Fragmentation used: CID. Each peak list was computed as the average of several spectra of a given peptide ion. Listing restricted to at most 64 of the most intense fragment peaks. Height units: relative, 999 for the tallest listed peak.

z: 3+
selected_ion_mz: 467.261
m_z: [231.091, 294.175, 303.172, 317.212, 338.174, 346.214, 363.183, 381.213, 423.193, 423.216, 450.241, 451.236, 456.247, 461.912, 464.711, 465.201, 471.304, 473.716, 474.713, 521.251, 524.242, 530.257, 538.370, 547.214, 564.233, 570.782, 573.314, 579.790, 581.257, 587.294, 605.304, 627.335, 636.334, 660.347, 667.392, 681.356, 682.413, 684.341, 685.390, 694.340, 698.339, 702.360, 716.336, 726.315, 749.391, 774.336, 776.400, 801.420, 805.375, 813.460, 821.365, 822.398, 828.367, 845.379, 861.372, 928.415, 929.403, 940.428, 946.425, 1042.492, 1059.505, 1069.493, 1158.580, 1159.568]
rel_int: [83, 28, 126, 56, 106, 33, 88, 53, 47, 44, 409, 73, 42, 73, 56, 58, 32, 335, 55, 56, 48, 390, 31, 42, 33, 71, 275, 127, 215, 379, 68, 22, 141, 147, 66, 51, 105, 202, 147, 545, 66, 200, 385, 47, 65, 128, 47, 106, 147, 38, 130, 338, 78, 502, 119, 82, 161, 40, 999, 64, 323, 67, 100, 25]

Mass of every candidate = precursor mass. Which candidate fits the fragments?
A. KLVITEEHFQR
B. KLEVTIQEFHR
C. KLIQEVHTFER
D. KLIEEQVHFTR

KLVITEEHFQR (A).

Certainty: 0.99
Peaks accounted for: {"y2": 303.17, "y3": 450.24, "y4": 587.29, "y5": 716.34, "y6": 845.38, "y6 2+": 423.19, "y7": 946.43, "y7 2+": 473.72, "y8": 1059.51, "y8 2+": 530.26, "y9": 1158.58, "y9 2+": 579.79, "y10 2+": 636.33, "b7": 813.46, "y7-H2O": 928.42, "y7-NH3": 929.40, "y7-H2O 2+": 464.71, "y7-NH3 2+": 465.20, "y8-NH3": 1042.49, "y8-H2O 2+": 521.25, "y9-H2O 2+": 570.78, "b6-NH3": 667.39, "internal-TE": 231.09, "y3 iso1": 451.24, "y9 iso1": 1159.57}